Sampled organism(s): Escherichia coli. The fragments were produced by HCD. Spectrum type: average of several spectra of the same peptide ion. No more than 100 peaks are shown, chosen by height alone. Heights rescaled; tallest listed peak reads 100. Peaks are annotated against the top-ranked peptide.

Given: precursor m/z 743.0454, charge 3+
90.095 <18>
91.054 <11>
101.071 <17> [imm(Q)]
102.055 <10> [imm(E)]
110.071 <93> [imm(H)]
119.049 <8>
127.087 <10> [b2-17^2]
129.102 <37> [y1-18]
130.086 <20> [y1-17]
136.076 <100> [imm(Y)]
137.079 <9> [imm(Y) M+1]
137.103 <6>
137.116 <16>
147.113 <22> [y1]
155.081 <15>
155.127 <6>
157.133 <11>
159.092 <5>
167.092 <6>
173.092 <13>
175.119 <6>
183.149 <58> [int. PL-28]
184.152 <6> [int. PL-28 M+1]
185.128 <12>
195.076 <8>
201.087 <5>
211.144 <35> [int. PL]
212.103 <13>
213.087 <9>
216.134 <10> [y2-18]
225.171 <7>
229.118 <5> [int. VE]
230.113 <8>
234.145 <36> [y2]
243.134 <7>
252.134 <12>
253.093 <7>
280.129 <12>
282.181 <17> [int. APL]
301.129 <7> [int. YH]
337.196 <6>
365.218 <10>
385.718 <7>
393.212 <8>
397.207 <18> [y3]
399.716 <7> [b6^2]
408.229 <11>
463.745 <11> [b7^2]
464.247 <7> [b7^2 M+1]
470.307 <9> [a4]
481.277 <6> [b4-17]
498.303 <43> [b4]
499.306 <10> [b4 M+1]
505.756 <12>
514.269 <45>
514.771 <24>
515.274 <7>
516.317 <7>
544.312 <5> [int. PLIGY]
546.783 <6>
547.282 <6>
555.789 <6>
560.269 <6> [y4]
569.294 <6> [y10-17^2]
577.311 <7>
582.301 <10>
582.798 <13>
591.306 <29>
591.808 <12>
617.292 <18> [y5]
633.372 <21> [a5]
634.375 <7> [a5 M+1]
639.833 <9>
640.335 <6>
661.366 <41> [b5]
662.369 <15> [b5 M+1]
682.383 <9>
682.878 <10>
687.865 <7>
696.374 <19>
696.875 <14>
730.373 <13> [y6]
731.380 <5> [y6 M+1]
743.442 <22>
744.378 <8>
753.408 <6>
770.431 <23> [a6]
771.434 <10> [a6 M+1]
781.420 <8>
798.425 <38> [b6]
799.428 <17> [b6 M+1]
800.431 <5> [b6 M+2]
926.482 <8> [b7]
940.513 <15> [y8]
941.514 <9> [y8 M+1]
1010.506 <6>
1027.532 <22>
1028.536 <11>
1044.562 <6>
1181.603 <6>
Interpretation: RLVEYHQM[Oxidation]T[Acetyl]APLIGYYSK
Confidence: near certain
Also possible: none
Calculated mass: 2226.1143 Da
Bonds covered: 11 of 17
Source protein: Adenylate kinase (adk, P69441)
Protein positions: 167-184
Organism: Escherichia coli
Residues the ladder does not order: R1-E4, M8-A10, P11-L12